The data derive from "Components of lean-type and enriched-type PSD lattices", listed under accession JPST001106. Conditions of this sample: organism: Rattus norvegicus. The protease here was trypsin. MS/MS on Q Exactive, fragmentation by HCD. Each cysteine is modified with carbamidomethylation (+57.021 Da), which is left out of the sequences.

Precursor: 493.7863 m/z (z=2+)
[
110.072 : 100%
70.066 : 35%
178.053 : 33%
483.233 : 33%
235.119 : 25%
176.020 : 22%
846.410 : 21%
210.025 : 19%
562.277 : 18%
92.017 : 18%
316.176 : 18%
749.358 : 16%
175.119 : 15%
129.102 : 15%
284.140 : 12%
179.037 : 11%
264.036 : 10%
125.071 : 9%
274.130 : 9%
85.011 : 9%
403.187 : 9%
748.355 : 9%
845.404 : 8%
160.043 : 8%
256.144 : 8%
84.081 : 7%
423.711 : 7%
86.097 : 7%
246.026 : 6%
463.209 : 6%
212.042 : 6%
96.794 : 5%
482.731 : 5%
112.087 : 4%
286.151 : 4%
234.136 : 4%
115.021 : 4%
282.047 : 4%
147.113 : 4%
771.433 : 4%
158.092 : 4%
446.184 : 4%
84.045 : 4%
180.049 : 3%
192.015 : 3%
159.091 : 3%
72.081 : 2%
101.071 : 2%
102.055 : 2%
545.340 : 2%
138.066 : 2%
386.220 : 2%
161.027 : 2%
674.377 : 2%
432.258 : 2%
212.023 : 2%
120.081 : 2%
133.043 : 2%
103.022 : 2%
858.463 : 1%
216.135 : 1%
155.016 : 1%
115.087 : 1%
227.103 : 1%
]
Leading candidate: KSPEIISGR
Chance of being right: 90%
Modifications: none | Formula: C42H75N13O14 | Explained intensity: 15% | Observed mass: 985.558 Da | Order taken from the database: I6-G8
Peak labels:
[
110.072 : 100% <none>
70.066 : 35% <imm(P)>
178.053 : 33% <none>
483.233 : 33% <none>
235.119 : 25% <none>
176.020 : 22% <none>
846.410 : 21% <none>
210.025 : 19% <none>
562.277 : 18% <none>
92.017 : 18% <none>
316.176 : 18% <none>
749.358 : 16% <none>
175.119 : 15% <y1>
129.102 : 15% <none>
284.140 : 12% <none>
179.037 : 11% <none>
264.036 : 10% <none>
125.071 : 9% <none>
274.130 : 9% <none>
85.011 : 9% <none>
403.187 : 9% <none>
748.355 : 9% <none>
845.404 : 8% <none>
160.043 : 8% <none>
256.144 : 8% <none>
84.081 : 7% <imm(K-NH3)>
423.711 : 7% <none>
86.097 : 7% <imm(L/I)>
246.026 : 6% <none>
463.209 : 6% <none>
212.042 : 6% <none>
96.794 : 5% <none>
482.731 : 5% <none>
112.087 : 4% <imm(R-NH3)>
286.151 : 4% <none>
234.136 : 4% <none>
115.021 : 4% <none>
282.047 : 4% <none>
147.113 : 4% <none>
771.433 : 4% <y7>
158.092 : 4% <y1-NH3>
446.184 : 4% <none>
84.045 : 4% <imm(E-H2O)>
180.049 : 3% <none>
192.015 : 3% <none>
159.091 : 3% <none>
72.081 : 2% <none>
101.071 : 2% <none>
102.055 : 2% <imm(E)>
545.340 : 2% <y5>
138.066 : 2% <none>
386.220 : 2% <y7²⁺>
161.027 : 2% <none>
674.377 : 2% <y6>
432.258 : 2% <y4>
212.023 : 2% <none>
120.081 : 2% <none>
133.043 : 2% <none>
103.022 : 2% <none>
858.463 : 1% <y8>
216.135 : 1% <b2>
155.016 : 1% <none>
115.087 : 1% <none>
227.103 : 1% <none>
]